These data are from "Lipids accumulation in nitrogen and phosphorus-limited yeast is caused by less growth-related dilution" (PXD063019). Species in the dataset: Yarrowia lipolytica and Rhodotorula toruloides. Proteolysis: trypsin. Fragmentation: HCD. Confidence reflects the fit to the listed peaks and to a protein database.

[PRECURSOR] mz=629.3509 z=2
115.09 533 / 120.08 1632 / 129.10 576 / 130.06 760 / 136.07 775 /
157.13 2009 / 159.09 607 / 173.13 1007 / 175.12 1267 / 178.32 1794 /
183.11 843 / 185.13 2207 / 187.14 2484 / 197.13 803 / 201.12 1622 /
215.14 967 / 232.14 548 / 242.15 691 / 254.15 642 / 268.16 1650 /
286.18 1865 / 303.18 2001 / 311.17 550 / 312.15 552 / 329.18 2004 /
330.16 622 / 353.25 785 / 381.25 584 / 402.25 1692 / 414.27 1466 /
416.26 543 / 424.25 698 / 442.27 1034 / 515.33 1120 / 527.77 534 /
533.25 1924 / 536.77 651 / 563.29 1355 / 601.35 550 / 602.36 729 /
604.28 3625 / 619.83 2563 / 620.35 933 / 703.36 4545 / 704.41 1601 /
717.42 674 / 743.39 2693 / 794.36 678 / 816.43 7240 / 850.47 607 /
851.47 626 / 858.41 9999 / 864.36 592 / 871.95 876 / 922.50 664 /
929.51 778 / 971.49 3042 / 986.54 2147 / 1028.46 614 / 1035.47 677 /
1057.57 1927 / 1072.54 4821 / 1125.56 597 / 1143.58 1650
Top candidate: LSAGIIVAGWDR (firm, 99%)
Mods: none
Theoretical neutral mass: 1256.6877 Da
Precursor error: -0.4 ppm
Explained intensity: 36%
Measured neutral mass: 1256.687 Da
Order not shown by the fragments: L1-S2, G9-D11
Fragment annotation:
* 816.43 = y7
* 703.36 = y6
* 604.28 = y5
* 986.54 = y9
* 329.18 = b4
* 1057.57 = y10
* 533.25 = y4
* 201.12 = b2
* 414.27 = a5
* 175.12 = y1
* 442.27 = b5
* 173.13 = a2
* 620.35 = precursor-H2O 2+
* 183.11 = b2-H2O
* 929.51 = y8
* 424.25 = b5-H2O
* 242.15 = int AGI
* 254.15 = b3-H2O
* 159.09 = immonium W
* 311.17 = b4-H2O